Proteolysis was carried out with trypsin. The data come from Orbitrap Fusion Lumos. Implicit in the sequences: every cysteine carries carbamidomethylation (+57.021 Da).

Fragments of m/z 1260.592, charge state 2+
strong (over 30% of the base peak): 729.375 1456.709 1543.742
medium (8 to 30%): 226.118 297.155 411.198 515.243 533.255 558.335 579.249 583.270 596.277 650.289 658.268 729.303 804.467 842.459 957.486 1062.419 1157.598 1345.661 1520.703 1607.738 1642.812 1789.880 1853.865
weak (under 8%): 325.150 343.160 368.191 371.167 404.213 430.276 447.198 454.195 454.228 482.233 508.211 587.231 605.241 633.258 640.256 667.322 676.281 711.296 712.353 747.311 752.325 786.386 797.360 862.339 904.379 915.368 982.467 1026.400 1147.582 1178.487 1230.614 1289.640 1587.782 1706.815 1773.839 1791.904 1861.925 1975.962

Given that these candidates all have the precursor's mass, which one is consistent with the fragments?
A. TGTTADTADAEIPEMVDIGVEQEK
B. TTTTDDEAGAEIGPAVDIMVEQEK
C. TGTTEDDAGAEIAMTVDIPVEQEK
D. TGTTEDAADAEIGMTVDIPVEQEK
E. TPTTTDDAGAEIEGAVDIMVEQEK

D

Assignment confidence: 90%
Peak annotations:
b4-H2O	343.160
y3	404.213
internal-PVEQ	454.228
y4-H2O	515.243
y4	533.255
internal-PVEQE	583.270
b6-H2O	587.231
b6	605.241
b7-H2O	658.268
b7	676.281
y6-NH3	712.353
b8-H2O	729.303
y6	729.375
b8	747.311
y7	842.459
b9	862.339
b10-H2O	915.368
y8	957.486
b11	1062.419
y10	1157.598
y12	1345.661
y14	1587.782
y16	1773.839